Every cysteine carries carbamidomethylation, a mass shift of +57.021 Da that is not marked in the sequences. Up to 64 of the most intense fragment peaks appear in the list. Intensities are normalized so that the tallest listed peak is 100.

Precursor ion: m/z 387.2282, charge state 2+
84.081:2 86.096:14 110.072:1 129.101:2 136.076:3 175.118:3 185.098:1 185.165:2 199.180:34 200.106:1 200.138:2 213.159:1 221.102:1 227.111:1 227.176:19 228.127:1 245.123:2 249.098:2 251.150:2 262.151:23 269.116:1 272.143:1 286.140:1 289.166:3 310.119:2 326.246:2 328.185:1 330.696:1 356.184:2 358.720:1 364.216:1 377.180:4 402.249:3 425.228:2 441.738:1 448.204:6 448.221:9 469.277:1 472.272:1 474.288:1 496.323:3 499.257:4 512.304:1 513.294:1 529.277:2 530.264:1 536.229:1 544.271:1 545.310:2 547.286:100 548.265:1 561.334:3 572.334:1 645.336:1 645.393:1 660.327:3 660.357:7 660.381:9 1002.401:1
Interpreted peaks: 86.10: Imm-L/I; 175.12: y1+; 185.17: internal IV-CO; 199.18: a2+; 213.16: internal IV; 227.18: b2+; 245.12: y2-NH3+; 262.15: y2+; 286.14: internal VAD; 326.25: b3+; 377.18: y3+; 448.22: y4+; 512.30: b5+; 529.28: y5-H2O+; 530.26: y5-NH3+; 547.29: y5+; 660.36: y6+
Putative IDs:
1) IIVADSR | 0.99
PTMs: none
Theoretical neutral mass: 772.4443 Da
Explained intensity: 73%
Bond coverage: 6 of 6
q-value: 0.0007
Protein match: E3 ubiquitin-protein ligase TRIM71 (TRIM71, Q2Q1W2)
Residues: 808-814
Neutral mass: 772.442 Da
Order not fixed by the main ion series: none

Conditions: The sample originates from Homo sapiens. Recorded for this sample: material: induced pluripotent stem cells; strain: 32R1-P32. The peptides come from proteins digested with trypsin. Source instrument: TripleTOF 5600.